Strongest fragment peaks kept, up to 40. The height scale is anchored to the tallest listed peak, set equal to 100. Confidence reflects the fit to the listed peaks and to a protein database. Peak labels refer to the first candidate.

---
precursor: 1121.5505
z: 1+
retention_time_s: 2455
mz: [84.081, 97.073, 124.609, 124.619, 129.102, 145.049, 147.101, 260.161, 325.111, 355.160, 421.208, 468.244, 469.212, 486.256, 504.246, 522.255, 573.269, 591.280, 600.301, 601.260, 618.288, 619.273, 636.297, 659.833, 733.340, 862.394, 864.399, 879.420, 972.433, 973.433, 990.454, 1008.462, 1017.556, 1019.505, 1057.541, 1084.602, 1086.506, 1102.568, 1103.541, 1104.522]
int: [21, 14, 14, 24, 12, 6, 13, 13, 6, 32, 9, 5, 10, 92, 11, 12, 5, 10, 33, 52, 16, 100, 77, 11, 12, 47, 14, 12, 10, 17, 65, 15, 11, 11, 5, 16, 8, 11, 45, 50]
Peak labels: 260.161 y2 +QI; 486.256 y4 +PE; 600.301 y5 +N; 864.399 y7 +YT; 421.208 b3 +KEY; 522.255 b4 +T; 636.297 b5 +N; 862.394 b7 +PE; 990.454 b8 +Q; 468.244 y4-H2O; 504.246 b4-H2O; 618.288 b5-H2O; 619.273 b5-NH3; 972.433 b8-H2O; 973.433 b8-NH3; 1103.541 precursor-H2O; 1104.522 precursor-NH3; 355.160 int PEQ; 84.081 immonium K-NH3
Putative IDs:
1. KEYTNPEQI 99%
Monoisotopic mass: 1120.5401 Da
Matched intensity: 71%
Bond coverage: 6 of 8
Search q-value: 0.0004

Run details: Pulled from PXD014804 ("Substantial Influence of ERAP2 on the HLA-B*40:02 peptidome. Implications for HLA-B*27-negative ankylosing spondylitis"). Taxon: Homo sapiens. Recorded for this sample: strain: HMy2.C1R transfected with HLA-B*40:02; material: B lymphoblastoid cells; extract: HLA class I-bound peptides (W6/32 immunoaffinity, acid elution). Protease: none. Fragmentation: HCD; instrument: Q Exactive.